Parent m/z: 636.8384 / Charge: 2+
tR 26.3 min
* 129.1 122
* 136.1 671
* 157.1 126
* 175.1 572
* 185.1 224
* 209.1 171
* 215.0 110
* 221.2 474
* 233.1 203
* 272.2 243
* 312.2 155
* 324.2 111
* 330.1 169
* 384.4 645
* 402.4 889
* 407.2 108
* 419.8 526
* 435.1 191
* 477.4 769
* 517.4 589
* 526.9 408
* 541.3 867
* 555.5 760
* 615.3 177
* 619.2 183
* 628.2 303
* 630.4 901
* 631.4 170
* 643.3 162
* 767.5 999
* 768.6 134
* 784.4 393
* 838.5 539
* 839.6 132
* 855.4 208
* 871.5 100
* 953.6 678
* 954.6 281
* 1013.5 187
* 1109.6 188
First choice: YGVDAHIDKVR
Confidence: firm, 99%
Not ruled out: none found
Calculated mass: 1271.6622 Da
Mass error: +0.0 ppm
Bond coverage: 9 of 10
From protein: Pyridine nucleotide-disulfide oxidoreductase dimerization region (gorA, I7G0D4)
Protein positions: 66-76
Organism: Mycolicibacterium smegmatis
Observed mass: 1271.662 Da
Peak annotations: 157.1: y1-H2O; 175.1: y1; 221.2: b2; 384.4: y3-H2O or y6++; 402.4: y3; 407.2: a4; 419.8: y7++; 435.1: b4; 477.4: y8++; 517.4: y4; 526.9: y9++; 555.5: y10++; 615.3: a6; 628.2: precursor-H2O++; 630.4: y5; 631.4: y5 M+1; 643.3: b6; 767.5: y6; 768.6: y6 M+1; 838.5: y7; 839.6: y7 M+1; 871.5: b8; 953.6: y8; 954.6: y8 M+1; 1109.6: y10

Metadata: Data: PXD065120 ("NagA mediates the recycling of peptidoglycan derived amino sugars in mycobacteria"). The sample analysed here came from Mycolicibacterium smegmatis. The sample: material: whole cells; medium: Middlebrook 7H9; time: mid-exponential phase (OD600 0.8); genotype: wild type. Protein cleavage by trypsin. MS/MS acquired on Orbitrap Fusion. Expect fragment mass errors of up to 0.5 m/z.